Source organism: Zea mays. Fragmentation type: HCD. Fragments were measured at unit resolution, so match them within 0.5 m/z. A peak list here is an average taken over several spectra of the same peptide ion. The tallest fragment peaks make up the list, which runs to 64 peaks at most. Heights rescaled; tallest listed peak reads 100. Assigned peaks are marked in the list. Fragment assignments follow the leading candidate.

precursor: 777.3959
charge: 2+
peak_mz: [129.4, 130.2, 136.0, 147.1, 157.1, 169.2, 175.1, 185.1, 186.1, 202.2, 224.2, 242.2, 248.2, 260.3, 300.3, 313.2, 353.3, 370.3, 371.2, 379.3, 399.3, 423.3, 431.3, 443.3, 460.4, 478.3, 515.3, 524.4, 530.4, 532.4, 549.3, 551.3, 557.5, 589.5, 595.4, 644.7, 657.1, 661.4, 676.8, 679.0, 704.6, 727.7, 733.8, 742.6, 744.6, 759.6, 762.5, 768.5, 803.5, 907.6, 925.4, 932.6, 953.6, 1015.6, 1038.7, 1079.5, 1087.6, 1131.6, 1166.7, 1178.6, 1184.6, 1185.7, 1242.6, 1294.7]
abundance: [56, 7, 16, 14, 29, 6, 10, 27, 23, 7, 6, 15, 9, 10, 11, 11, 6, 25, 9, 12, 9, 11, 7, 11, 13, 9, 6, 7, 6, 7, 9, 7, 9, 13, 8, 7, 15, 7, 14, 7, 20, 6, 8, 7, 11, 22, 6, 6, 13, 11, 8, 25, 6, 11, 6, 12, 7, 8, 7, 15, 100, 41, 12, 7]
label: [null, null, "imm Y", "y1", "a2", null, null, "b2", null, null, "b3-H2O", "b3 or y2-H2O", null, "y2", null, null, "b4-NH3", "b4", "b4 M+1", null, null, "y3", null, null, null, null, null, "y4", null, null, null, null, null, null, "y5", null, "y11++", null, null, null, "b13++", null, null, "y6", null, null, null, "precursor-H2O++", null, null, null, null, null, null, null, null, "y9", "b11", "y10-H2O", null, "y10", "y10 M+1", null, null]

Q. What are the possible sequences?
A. SPGKPSEEFATYIK
Chance of being right: 99%

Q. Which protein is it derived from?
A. Phosphoethanolamine N-methyltransferase 1 (PEAMT1, A0A1D6NER6), residues 400 to 413.

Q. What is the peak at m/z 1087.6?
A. The m/z 1087.6 peak is y9, meaning the last 9 residues (SEEFATYIK), charge 1+.

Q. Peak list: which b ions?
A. b2, b4, b11 and b13.